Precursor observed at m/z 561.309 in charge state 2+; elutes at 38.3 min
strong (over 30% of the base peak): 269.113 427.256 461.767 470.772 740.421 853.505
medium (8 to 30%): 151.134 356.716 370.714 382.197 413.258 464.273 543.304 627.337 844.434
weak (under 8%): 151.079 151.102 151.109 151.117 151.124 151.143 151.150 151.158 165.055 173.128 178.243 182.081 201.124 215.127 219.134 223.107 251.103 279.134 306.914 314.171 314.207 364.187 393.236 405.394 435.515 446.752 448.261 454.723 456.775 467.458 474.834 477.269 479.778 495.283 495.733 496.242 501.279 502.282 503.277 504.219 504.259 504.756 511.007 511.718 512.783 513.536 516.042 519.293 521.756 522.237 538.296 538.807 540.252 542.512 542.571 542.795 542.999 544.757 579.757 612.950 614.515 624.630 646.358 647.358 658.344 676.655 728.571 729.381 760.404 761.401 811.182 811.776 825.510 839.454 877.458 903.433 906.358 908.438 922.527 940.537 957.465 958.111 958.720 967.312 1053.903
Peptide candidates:
  RVHAYIISY [confident]
Theoretical neutral mass: 1120.6029 Da
Share of listed intensity explained: 74%
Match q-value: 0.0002
Protein's organism: Homo sapiens
Measured neutral mass: 1120.603 Da
Order not fixed by the main ion series: R1-H3
Interpreted peaks: 173.13 int IS-CO; 182.08 y1; 201.12 int IS; 251.10 y2-H2O; 269.11 y2; 314.17 b5++; 314.21 int IIS; 364.19 y3-H2O; 370.71 b6++; 382.20 y3; 393.24 b3; 427.26 b7++; 461.77 b8-H2O++; 464.27 b4; 470.77 b8++; 477.27 y4-H2O; 495.28 y4; 627.34 b5; 658.34 y5; 729.38 y6; 740.42 b6; 825.51 a7; 853.51 b7; 922.53 b8-H2O; 940.54 b8

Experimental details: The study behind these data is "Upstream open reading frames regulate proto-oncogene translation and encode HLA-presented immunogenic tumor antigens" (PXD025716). Sample organism: Homo sapiens. Sample details: material: CD34-enriched hematopoietic progenitor cells from mobilized blood; clinical group: benign (no hematological malignancy); extract: HLA class I peptides (W6/32 immunoaffinity); method: nano-LC-MS/MS, Orbitrap Fusion Lumos, CID, positive. Digestion protocol: none (no protease). Fragmentation by CID.